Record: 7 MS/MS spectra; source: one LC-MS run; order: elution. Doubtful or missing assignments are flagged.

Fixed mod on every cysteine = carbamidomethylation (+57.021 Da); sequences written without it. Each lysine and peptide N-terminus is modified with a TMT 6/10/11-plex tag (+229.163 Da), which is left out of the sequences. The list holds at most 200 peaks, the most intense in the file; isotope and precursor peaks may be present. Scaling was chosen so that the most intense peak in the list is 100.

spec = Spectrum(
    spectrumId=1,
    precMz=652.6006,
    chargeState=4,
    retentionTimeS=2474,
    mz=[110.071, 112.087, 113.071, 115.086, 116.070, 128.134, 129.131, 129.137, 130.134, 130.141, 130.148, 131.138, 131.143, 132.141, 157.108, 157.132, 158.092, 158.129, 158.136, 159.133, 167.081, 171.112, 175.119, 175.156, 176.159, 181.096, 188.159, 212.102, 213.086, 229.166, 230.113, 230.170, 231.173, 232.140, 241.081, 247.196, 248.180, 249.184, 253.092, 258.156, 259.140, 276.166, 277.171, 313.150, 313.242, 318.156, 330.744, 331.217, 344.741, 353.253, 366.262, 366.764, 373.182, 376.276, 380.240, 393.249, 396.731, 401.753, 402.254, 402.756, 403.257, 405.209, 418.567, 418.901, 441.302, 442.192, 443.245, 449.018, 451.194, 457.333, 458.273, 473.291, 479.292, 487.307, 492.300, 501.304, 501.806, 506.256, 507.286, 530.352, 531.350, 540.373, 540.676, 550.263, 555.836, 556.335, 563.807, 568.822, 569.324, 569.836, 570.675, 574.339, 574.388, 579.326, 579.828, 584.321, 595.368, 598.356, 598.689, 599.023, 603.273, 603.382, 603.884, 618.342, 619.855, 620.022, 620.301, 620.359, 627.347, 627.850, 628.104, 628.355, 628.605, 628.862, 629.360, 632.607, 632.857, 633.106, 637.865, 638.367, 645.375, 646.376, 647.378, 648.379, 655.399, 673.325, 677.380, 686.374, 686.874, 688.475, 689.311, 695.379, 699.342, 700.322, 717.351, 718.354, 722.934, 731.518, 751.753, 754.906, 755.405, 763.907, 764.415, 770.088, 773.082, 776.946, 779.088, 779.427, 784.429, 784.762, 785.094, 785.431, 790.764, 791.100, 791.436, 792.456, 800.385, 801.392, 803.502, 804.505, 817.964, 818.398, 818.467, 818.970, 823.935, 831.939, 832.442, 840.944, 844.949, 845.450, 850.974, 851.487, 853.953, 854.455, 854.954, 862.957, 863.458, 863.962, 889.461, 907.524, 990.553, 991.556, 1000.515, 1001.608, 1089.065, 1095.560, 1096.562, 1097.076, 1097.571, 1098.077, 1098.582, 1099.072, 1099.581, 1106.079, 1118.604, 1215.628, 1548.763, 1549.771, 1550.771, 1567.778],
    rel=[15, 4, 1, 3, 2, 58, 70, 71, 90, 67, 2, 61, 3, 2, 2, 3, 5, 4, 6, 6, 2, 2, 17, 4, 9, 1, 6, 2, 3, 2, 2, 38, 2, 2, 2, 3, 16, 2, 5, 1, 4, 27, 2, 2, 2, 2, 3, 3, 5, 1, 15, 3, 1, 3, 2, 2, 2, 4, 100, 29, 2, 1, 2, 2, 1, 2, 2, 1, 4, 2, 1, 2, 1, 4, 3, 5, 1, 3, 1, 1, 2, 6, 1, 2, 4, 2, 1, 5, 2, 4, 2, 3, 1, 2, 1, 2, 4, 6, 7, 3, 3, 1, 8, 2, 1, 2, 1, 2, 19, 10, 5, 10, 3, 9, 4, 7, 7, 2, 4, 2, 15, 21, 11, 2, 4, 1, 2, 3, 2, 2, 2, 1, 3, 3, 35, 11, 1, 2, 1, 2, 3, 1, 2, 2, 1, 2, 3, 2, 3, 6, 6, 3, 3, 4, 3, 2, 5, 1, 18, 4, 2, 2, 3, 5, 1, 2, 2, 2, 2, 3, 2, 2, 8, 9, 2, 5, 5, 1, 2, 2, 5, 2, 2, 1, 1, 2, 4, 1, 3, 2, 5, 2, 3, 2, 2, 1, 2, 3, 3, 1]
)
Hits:
* TKDPTHDVKT[Phospho]PNTETR (99%)
Cleavages seen: 13 of 15
Protein: Cytoskeleton-associated protein 2 (CKAP2, Q8WWK9)
Stretches of unproven order: P4-T5, V8-K9
Assignments:
mz,ion
175.12,y1
276.17,y2
405.21,y3
506.26,y4
620.30,y5
717.35,y6
331.22,b1
688.48,b2
344.74,b2²⁺
803.50,b3
402.25,b3²⁺
1001.61,b5
501.30,b5²⁺
569.84,b6²⁺
627.35,b7²⁺
418.57,b7³⁺
570.68,b9³⁺
157.11,y1-H2O
158.09,y1-NH3
258.16,y2-H2O
259.14,y2-NH3
603.27,y5-NH3
699.34,y6-H2O
700.32,y6-NH3
800.39,y7-H3PO4
579.33,y8-H3PO4²⁺
686.37,y10-H3PO4²⁺
754.91,y11-H3PO4²⁺
853.95,y13-H3PO4²⁺
393.25,b3-H2O²⁺
492.30,b5-H2O²⁺
618.34,b7-H2O²⁺
628.10,parent-H3PO4⁴⁺
212.10,int PN
213.09,int DP
253.09,int HD
313.15,int PNT
442.19,int PNTE
451.19,int DPTH
457.33,int VK
473.29,int KD
550.26,int PTHDV
907.52,int PTHDVK
110.07,Imm-H
112.09,Imm-R-NH3
230.17,intact tag
128.13,reporter
129.13,reporter
129.14,reporter
130.13,reporter
130.14,reporter
130.15,reporter
131.14,reporter
131.14,reporter
132.14,reporter+i
231.17,intact tag+i
277.17,y2+i
402.76,b3²⁺+i
403.26,b3²⁺+2i
418.90,b7³⁺+i
501.81,b5²⁺+i
579.83,y8-H3PO4²⁺+i
627.85,b7²⁺+i
628.36,parent-H3PO4⁴⁺+i
628.61,parent-H3PO4⁴⁺+2i
686.87,y10-H3PO4²⁺+i
718.35,y6+i
755.41,y11-H3PO4²⁺+i
801.39,y7-H3PO4+i
804.51,b3+i
854.46,y13-H3PO4²⁺+i
854.95,y13-H3PO4²⁺+2i

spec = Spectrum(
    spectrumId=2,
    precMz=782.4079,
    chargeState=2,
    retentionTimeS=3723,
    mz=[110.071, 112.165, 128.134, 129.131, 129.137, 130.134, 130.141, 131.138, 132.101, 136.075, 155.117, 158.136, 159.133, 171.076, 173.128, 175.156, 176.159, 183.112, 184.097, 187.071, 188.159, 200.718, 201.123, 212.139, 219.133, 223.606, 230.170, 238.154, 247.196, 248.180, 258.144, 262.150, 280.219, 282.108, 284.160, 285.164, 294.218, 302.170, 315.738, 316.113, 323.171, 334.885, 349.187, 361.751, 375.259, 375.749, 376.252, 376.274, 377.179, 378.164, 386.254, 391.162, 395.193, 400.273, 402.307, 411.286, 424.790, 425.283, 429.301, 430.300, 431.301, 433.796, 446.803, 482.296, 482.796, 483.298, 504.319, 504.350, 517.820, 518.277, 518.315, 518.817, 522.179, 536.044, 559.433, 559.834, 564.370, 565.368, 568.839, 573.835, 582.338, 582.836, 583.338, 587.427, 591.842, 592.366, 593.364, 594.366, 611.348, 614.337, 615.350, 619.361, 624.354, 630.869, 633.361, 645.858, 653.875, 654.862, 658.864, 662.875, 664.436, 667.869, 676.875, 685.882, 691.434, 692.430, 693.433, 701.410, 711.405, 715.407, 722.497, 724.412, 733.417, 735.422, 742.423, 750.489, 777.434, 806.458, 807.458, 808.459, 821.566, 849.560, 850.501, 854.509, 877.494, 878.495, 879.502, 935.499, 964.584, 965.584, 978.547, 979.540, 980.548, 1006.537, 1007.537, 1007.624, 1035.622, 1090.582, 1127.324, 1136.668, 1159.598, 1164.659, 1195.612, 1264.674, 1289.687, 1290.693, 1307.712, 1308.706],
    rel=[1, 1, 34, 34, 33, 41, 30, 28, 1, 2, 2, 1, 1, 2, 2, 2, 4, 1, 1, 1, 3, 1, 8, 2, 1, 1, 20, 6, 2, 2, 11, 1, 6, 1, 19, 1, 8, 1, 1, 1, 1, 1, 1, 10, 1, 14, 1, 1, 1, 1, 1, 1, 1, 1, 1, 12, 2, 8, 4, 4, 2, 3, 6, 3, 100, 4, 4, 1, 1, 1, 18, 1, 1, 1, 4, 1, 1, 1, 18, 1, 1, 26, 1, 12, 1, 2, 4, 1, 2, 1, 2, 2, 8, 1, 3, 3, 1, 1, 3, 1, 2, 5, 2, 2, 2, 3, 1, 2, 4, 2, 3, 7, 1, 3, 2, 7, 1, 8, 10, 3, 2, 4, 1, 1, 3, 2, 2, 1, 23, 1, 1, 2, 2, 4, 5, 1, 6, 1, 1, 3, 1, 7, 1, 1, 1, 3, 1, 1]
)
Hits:
* KYVDAETS[Phospho]L (55%)
* KYVDAET[Phospho]SL (40%)
Protein: Sodium bicarbonate cotransporter 3 (SLC4A7, Q9Y6M7)
Assignments for the first candidate:
mz,ion
132.10,y1
587.43,b1
750.49,b2
849.56,b3
964.58,b4
482.80,b4²⁺
1035.62,b5
518.32,b5²⁺
1164.66,b6
582.84,b6²⁺
633.36,b7²⁺
201.12,y2-H3PO4
302.17,y3-H3PO4
573.84,b6-H2O²⁺
624.35,b7-H2O²⁺
667.87,b8-H3PO4²⁺
559.43,a1
722.50,a2
821.57,a3
1007.62,a5
1136.67,a6
733.42,parent-H3PO4²⁺
187.07,int DA
316.11,int DAE
378.16,int YVD
136.08,Imm-Y
230.17,intact tag
128.13,reporter
129.13,reporter
129.14,reporter
130.13,reporter
130.14,reporter
131.14,reporter
483.30,b4²⁺+i
518.82,b5²⁺+i
583.34,b6²⁺+i
965.58,b4+i

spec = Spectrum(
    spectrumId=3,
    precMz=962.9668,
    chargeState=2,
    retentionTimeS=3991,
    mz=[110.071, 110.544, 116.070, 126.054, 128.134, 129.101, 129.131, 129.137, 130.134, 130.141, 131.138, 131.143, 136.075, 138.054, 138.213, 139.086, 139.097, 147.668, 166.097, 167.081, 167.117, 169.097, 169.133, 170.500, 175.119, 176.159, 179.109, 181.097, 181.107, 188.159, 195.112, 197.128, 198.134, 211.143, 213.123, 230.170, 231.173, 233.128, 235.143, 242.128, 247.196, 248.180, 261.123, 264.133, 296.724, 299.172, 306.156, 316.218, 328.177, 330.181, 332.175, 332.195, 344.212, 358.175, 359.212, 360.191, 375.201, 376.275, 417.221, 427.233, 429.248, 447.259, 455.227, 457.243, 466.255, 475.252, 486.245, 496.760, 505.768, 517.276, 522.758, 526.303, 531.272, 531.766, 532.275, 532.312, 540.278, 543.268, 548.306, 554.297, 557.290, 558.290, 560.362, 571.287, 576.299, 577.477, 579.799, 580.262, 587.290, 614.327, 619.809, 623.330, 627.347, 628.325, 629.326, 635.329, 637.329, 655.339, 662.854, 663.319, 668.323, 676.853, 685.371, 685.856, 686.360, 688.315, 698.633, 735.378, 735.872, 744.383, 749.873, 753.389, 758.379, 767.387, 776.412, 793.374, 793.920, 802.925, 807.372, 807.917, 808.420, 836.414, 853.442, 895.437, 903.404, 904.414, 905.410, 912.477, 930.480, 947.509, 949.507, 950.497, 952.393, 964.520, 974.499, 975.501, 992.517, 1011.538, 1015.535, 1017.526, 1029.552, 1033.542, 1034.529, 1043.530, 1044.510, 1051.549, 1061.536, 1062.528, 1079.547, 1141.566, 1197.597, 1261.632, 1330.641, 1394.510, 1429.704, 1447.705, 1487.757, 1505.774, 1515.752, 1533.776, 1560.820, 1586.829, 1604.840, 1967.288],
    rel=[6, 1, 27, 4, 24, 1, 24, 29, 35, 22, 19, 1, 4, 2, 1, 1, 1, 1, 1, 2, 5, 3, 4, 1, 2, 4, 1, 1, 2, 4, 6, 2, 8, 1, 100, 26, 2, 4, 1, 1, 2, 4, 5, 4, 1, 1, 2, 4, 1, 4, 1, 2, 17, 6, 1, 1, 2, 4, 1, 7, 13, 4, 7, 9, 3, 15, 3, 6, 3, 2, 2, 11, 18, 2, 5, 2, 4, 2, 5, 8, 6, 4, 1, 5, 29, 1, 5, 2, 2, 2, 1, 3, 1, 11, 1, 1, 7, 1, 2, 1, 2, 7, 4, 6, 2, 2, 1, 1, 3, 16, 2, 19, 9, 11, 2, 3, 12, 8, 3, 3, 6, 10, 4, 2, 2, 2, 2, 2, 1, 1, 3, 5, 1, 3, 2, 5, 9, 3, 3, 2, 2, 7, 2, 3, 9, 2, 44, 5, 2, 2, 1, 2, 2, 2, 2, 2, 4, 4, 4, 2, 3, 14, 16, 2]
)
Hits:
* NMTPYRS[Phospho]PPPYVPP (99%)
Cleavages seen: 9 of 13
Protein: Dystroglycan 1 (DAG1, Q14118)
Stretches of unproven order: P4-Y5, P8-Y11
Assignments:
mz,ion
116.07,y1
213.12,y2
344.21,b1
475.25,b2
576.30,b3
836.41,b5
992.52,b6
580.26,b7²⁺
807.37,b11²⁺
195.11,y2-H2O
457.24,b2-H2O
655.34,b4-H2O
974.50,b6-H2O
1061.54,b7-H3PO4
531.27,b7-H3PO4²⁺
579.80,b8-H3PO4²⁺
628.33,b9-H3PO4²⁺
676.85,b10-H3PO4²⁺
1515.75,b11-H3PO4
758.38,b11-H3PO4²⁺
807.92,b12-H3PO4²⁺
316.22,a1
447.26,a2
548.31,a3
808.42,a5
964.52,a6
169.13,int VP-CO
197.13,int VP
233.13,int PY-CO
261.12,int PY
358.18,int PPY
360.19,int PYV
417.22,int PYR
455.23,int PPPY
554.30,int PPPYV
136.08,Imm-Y
230.17,intact tag
128.13,reporter
129.13,reporter
129.14,reporter
130.13,reporter
130.14,reporter
131.14,reporter
131.14,reporter
231.17,intact tag+i

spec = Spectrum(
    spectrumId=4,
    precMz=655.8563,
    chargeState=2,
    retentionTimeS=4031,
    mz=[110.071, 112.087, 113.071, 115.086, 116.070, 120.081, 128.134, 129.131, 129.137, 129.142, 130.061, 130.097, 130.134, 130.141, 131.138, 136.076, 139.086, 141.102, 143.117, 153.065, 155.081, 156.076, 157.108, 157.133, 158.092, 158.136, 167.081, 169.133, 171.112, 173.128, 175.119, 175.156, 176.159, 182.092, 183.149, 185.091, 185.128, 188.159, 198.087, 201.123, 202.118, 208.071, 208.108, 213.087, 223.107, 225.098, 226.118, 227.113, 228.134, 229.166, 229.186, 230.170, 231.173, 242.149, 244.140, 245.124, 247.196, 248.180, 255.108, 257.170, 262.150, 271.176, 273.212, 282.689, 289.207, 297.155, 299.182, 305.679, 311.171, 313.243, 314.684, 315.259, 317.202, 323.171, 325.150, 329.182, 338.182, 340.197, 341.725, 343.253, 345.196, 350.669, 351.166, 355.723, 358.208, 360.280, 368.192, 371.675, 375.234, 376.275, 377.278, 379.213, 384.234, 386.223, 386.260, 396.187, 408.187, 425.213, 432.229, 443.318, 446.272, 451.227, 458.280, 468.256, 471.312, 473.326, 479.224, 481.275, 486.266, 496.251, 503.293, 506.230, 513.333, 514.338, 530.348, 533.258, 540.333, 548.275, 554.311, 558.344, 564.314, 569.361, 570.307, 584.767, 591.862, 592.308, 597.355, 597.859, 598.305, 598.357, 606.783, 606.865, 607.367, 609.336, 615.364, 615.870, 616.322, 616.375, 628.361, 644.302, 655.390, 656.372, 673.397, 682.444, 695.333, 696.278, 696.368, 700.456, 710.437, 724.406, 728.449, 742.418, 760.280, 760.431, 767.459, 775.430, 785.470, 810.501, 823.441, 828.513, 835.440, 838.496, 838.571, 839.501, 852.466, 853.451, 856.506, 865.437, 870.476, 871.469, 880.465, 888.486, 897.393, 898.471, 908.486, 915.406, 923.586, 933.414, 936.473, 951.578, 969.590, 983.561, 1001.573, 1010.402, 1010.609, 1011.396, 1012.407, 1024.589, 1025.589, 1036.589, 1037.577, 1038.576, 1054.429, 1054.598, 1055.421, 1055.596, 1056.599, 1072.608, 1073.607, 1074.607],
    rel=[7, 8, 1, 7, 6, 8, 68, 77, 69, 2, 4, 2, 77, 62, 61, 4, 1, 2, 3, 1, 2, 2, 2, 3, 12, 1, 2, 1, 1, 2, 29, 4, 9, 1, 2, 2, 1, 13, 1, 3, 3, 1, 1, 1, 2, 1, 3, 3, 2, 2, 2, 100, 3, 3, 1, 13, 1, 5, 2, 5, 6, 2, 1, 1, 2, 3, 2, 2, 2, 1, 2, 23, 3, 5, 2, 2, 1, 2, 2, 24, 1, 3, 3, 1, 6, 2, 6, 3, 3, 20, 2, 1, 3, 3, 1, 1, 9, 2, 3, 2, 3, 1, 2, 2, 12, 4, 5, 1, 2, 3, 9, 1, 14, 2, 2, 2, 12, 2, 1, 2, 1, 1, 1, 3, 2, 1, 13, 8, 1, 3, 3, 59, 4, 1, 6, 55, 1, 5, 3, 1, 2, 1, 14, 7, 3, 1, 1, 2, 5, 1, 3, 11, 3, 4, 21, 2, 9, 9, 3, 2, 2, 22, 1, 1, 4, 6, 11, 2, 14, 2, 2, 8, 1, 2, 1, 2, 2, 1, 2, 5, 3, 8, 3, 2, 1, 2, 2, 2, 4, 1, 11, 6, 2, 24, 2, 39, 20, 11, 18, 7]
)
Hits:
* IQS[Phospho]GLGALSR (99%)
Cleavages seen: 9 of 9
Protein: Caveolae-associated protein 3 (CAVIN3, Q969G5)
Stretches of unproven order: none
Assignments:
mz,ion
175.12,y1
262.15,y2
375.23,y3
446.27,y4
503.29,y5
673.40,y7
343.25,b1
471.31,b2
695.33,b4
865.44,b6
936.47,b7
157.11,y1-H2O
158.09,y1-NH3
244.14,y2-H2O
245.12,y2-NH3
358.21,y3-NH3
486.27,y5-NH3
742.42,y8-H3PO4
870.48,y9-H3PO4
540.33,b3-H3PO4
597.36,b4-H3PO4
710.44,b5-H3PO4
767.46,b6-H3PO4
838.50,b7-H3PO4
951.58,b8-H3PO4
315.26,a1
443.32,a2
606.87,parent-H3PO4²⁺
228.13,int GLG
242.15,int LGA
329.18,int GALS
112.09,Imm-R-NH3
230.17,intact tag
128.13,reporter
129.13,reporter
129.14,reporter
129.14,reporter
130.13,reporter
130.14,reporter
131.14,reporter
231.17,intact tag+i
598.36,b4-H3PO4+i
607.37,parent-H3PO4²⁺+i
839.50,b7-H3PO4+i

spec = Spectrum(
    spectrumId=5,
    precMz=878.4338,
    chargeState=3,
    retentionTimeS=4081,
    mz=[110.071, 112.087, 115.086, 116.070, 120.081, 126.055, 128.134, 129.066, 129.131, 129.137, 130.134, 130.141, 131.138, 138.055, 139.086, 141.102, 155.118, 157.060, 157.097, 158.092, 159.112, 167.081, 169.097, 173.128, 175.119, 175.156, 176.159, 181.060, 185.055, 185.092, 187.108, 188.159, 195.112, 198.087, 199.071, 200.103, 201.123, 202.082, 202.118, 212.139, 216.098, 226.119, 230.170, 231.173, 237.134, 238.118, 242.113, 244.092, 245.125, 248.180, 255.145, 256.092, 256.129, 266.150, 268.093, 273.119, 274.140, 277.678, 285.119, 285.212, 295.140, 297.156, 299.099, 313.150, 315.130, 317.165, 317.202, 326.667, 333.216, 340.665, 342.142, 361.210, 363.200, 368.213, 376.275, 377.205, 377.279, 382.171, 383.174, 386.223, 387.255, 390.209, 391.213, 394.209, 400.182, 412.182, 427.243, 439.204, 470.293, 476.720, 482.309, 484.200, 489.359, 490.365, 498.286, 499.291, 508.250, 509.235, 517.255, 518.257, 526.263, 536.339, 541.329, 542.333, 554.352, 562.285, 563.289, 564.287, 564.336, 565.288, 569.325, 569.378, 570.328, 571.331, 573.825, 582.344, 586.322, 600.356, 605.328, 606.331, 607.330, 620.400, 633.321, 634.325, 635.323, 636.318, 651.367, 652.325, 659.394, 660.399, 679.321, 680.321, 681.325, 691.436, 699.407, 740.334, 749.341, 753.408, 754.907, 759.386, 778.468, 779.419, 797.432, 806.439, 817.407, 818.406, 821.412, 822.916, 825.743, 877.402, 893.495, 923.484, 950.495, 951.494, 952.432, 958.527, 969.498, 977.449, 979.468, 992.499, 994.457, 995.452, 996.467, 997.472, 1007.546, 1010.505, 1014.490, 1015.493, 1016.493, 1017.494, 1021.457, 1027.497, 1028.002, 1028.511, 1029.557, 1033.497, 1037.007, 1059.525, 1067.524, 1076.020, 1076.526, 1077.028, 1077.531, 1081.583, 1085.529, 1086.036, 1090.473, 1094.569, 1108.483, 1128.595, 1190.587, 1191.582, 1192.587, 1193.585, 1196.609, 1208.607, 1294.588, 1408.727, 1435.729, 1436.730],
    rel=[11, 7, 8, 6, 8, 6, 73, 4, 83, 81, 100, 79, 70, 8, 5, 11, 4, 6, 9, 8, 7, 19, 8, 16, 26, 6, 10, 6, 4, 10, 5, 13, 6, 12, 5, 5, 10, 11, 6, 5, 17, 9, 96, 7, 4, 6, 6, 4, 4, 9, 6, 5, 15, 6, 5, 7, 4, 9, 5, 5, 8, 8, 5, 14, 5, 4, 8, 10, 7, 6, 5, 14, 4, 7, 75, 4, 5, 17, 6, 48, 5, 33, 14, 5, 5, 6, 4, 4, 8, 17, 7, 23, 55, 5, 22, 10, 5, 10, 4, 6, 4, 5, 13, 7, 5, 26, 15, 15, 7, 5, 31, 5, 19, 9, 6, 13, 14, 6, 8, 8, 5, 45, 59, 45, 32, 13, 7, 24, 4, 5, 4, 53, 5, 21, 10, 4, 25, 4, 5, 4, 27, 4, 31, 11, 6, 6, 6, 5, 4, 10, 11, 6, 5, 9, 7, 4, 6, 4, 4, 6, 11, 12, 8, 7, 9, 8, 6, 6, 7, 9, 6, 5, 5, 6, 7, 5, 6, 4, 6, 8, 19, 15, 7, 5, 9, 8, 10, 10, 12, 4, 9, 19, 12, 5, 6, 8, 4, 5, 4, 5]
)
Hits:
* SS[Phospho]PVSQGSSVSLNSNDSAMLK (98%)
Cleavages seen: 14 of 20
Protein: Signal-induced proliferation-associated 1-like protein 1 (SIPA1L1, O43166)
Stretches of unproven order: P3-V4, S5-G7, S8-V10, S11-L12
Assignments:
mz,ion
376.28,y1
489.36,y2
620.40,y3
691.44,y4
778.47,y5
893.50,y6
1007.55,y7
1094.57,y8
1208.61,y9
1408.73,y11
317.20,b1
484.20,b2
680.32,b4
952.43,b7
1191.58,y9-NH3
386.22,b2-H3PO4
582.34,b4-H3PO4
749.34,b5-H2O
797.43,b6-H3PO4
1021.46,b8-H2O
1108.48,b9-H2O
1294.59,b11-H2O
652.33,a4
256.13,int SSV-H2O
273.12,int SQG
274.14,int SSV
230.17,intact tag
128.13,reporter
129.13,reporter
129.14,reporter
130.13,reporter
130.14,reporter
131.14,reporter
231.17,intact tag+i
377.28,y1+i
490.37,y2+i
681.33,b4+i
1192.59,y9-NH3+i
1193.59,y9-NH3+2i

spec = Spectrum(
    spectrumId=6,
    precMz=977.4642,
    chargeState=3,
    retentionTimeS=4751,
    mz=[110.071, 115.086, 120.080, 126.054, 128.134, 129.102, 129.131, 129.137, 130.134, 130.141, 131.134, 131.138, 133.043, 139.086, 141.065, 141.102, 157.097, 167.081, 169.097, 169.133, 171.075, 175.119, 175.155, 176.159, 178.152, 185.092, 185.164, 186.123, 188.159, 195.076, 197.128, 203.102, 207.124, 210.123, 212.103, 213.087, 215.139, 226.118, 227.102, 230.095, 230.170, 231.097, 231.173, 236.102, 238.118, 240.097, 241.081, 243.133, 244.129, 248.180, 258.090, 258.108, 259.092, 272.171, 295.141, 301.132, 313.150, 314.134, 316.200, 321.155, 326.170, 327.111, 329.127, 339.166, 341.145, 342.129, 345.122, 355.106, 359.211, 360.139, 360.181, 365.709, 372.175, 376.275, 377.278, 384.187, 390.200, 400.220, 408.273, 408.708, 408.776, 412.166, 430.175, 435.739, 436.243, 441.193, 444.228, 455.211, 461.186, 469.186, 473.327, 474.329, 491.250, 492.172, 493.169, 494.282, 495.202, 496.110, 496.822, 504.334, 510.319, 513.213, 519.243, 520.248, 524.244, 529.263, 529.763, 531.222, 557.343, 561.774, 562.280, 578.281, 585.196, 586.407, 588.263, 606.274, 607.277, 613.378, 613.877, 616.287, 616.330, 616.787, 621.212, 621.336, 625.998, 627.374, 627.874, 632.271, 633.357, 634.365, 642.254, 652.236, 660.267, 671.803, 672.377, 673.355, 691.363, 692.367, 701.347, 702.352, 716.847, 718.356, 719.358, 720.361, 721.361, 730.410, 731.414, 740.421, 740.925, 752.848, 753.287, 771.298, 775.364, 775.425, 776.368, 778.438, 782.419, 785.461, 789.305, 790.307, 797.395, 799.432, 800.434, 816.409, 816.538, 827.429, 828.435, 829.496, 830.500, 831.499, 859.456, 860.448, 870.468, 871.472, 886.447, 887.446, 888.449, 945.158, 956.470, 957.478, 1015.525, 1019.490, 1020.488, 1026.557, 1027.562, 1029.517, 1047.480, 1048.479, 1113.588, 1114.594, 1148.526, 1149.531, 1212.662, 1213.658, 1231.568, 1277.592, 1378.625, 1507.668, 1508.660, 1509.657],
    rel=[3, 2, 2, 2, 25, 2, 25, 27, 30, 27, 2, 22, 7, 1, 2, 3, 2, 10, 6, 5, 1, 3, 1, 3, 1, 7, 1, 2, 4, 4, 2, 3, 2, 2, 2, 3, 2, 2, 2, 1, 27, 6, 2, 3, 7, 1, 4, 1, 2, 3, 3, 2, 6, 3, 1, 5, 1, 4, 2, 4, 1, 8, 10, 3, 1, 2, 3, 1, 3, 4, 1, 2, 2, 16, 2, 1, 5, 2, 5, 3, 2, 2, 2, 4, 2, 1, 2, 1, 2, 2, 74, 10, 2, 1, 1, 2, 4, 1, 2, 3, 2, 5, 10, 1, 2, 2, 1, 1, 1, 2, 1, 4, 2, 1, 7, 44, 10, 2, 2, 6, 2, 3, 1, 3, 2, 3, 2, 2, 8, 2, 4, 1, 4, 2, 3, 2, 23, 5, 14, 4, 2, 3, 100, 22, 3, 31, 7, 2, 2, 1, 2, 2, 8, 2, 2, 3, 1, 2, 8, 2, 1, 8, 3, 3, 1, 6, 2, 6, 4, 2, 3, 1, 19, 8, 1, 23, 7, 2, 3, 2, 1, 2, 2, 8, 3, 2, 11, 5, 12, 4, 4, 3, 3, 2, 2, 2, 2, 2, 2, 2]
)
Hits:
* CESIPACTTEELVSGVAS[Phospho]PCPK (99%)
Cleavages seen: 14 of 21
Protein: CASP8-associated protein 2 (CASP8AP2, Q9UKL3)
Stretches of unproven order: T9-E10, L12-S18
Assignments:
mz,ion
376.28,y1
473.33,y2
633.36,y3
730.41,y4
365.71,y4²⁺
390.20,b1
519.24,b2
606.27,b3
719.36,b4
816.41,b5
887.45,b6
1047.48,b7
1148.53,b8
1378.63,b10
1507.67,b11
616.33,y3-NH3
799.43,y5-H3PO4
400.22,y5-H3PO4²⁺
870.47,y6-H3PO4
435.74,y6-H3PO4²⁺
1026.56,y8-H3PO4
1113.59,y9-H3PO4
1212.66,y10-H3PO4
588.26,b3-H2O
701.35,b4-H2O
1231.57,b9-H2O
491.25,a2
578.28,a3
691.36,a4
859.46,a6
129.10,int GV-CO
141.10,int PA-CO
157.10,int GV
169.10,int PA
185.09,int TT-H2O
203.10,int TT
213.09,int TE-H2O
215.14,int EL-CO
226.12,int VSG-H2O
230.10,int PC-CO
231.10,int TE
241.08,int EE-H2O
243.13,int EL
244.13,int VSG
258.09,int PC
259.09,int EE
329.13,int PAC
342.13,int TEE-H2O
360.14,int TEE
372.18,int EEL
430.18,int PACT
461.19,int TTEE
492.17,int CTTE
531.22,int PACTT
660.27,int PACTTE
133.04,Imm-C(cam)
230.17,intact tag
128.13,reporter
129.13,reporter
129.14,reporter
130.13,reporter
130.14,reporter
131.13,reporter
131.14,reporter
231.17,intact tag+i
377.28,y1+i
436.24,y6-H3PO4²⁺+i
474.33,y2+i
520.25,b2+i
607.28,b3+i
634.37,y3+i
692.37,a4+i
702.35,b4-H2O+i
720.36,b4+i
721.36,b4+2i
731.41,y4+i
800.43,y5-H3PO4+i
871.47,y6-H3PO4+i
888.45,b6+i
1027.56,y8-H3PO4+i
1048.48,b7+i
1114.59,y9-H3PO4+i
1149.53,b8+i
1213.66,y10-H3PO4+i
1508.66,b11+i
1509.66,b11+2i

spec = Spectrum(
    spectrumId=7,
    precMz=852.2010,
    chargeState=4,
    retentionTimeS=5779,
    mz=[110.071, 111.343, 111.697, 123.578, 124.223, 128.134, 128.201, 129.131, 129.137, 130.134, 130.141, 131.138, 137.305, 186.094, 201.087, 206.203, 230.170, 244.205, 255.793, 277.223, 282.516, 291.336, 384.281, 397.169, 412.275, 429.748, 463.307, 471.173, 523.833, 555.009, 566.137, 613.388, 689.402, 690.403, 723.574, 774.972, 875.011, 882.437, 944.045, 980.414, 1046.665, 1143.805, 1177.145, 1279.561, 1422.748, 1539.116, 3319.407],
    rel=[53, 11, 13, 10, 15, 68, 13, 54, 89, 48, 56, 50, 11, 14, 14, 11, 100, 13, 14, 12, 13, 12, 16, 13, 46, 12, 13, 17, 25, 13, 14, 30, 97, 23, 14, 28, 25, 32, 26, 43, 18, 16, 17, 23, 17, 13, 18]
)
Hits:
* S[Phospho]LPEEDVAEIQHAEEFLIKPESK (90%)
Cleavages seen: 8 of 22
Protein: H/ACA ribonucleoprotein complex subunit DKC1 (DKC1, O60832)
Stretches of unproven order: L2-D6, V7-E9, I10-H12, A13-E14, E15-I18, P20-E21, S22-K23
Assignments:
mz,ion
463.31,y2
689.40,y4
1046.67,y5
523.83,y5²⁺
774.97,y9²⁺
875.01,y11²⁺
397.17,b1
980.41,b6
1279.56,b9
412.28,b2-H3PO4
882.44,b6-H3PO4
201.09,int AE
471.17,int PEED
110.07,Imm-H
230.17,intact tag
128.13,reporter
129.13,reporter
129.14,reporter
130.13,reporter
130.14,reporter
131.14,reporter
690.40,y4+i

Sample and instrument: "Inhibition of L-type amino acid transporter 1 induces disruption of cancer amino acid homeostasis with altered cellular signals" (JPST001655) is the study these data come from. Sample from Homo sapiens. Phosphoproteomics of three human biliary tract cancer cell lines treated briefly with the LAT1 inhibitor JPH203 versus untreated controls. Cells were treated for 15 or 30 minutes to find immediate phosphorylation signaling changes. Sample conditions: material: biliary tract cancer cells; strain: KKU-213; time: 30 min; extract: Fe(III)-IMAC phosphopeptide enrichment. Cleaved with trypsin. Acquisition was done on Q Exactive.